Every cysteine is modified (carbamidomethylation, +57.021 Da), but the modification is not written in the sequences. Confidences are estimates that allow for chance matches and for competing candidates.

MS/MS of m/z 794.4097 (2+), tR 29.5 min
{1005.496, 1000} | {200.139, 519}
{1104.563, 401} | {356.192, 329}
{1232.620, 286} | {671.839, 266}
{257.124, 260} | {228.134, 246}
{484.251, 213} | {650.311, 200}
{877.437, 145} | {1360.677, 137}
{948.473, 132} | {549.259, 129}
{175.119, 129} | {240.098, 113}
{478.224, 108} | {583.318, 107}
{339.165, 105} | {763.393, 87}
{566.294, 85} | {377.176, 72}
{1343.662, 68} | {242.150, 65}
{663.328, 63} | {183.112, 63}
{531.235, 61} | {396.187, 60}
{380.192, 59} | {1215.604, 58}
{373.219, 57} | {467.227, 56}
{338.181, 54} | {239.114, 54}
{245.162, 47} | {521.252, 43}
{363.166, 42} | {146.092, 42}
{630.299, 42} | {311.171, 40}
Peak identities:
* 1005.496 = y10
* 200.139 = a2
* 1104.563 = y11
* 356.192 = b3
* 1232.620 = y12
* 671.839 = y13-H2O++
* 257.124 = int. QQ
* 228.134 = b2
* 484.251 = b4
* 650.311 = y6
* 877.437 = y8
* 1360.677 = y13
* 948.473 = y9
* 549.259 = y5
* 175.119 = y1
* 478.224 = y4
* 583.318 = b5
* 339.165 = b3-NH3
* 763.393 = y7
* 566.294 = b5-NH3
* 377.176 = y3
* 1343.662 = y13-NH3
* 242.150 = int. IQ
* 1215.604 = y12-NH3
* 467.227 = b4-NH3
* 338.181 = b3-H2O
Sequence: NIQQVGANLTATSDR - 0.99
Mods: none | Calculated mass: 1586.8012 Da | Share of listed intensity explained: 87% | Cleavages seen: 12 of 14 | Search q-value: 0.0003 | Source protein: Cytochrome b-c1 complex subunit 2, mitochondrial (PSYICH_LOCUS1411, A0A9P0G6Y1) | Residues: 98-112 | Species: Psylliodes chrysocephalus | Precursor neutral mass: 1586.805 Da | Order not shown by the fragments: N1-I2, S13-D14

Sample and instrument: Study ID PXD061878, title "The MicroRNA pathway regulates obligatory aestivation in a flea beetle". The sample is from Psylliodes chrysocephalus. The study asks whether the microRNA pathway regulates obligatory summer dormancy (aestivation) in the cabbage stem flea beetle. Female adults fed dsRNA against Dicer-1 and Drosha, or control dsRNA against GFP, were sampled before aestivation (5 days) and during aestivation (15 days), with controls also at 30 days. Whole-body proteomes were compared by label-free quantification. Conditions of this sample: material: whole body, adult females (pool of 4). Proteins were proteolysed with trypsin. MS2 spectra: HCD, acquired on Q Exactive.